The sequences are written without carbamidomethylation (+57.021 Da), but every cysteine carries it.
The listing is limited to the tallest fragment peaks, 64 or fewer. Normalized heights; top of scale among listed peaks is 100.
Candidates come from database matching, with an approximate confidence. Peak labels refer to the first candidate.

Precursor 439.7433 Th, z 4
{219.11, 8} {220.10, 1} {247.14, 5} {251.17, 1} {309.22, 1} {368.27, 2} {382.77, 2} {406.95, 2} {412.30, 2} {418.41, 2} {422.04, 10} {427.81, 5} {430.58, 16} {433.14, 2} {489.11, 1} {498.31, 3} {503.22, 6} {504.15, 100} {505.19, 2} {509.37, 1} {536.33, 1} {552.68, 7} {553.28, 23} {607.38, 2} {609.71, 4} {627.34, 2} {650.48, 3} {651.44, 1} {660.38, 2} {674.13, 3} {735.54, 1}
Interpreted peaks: y13^3 504.15 | y10^2 or y14^3 553.28 | a2 219.11 | b2 247.14 | y11^2 609.71 | y12^2 674.13
Candidates:
- VFYELQHSDK[Label:2H(4)]PVGTK[Label:2H(4)]	confident, 99%
Modifications: a SILAC label on K10 and a SILAC label on K15
Molecular formula: C80H114[2H]8N20O24
Calculated mass: 1754.9443 Da
Precursor error: -0.1 ppm
Cleavages seen: 3 of 14
Protein match: Ubiquitin carboxyl-terminal hydrolase 7 (USP7, Q93009)
Position in protein: 263-277

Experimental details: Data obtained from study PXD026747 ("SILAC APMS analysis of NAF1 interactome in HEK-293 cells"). organism=Homo sapiens. Recorded for this sample: strain: Flp-In T-REx 293; material: cells; time: 3 h induction. Proteins were proteolysed with trypsin. Analysis was carried out on LTQ Orbitrap Elite. Fragment m/z values are accurate only to about 0.5.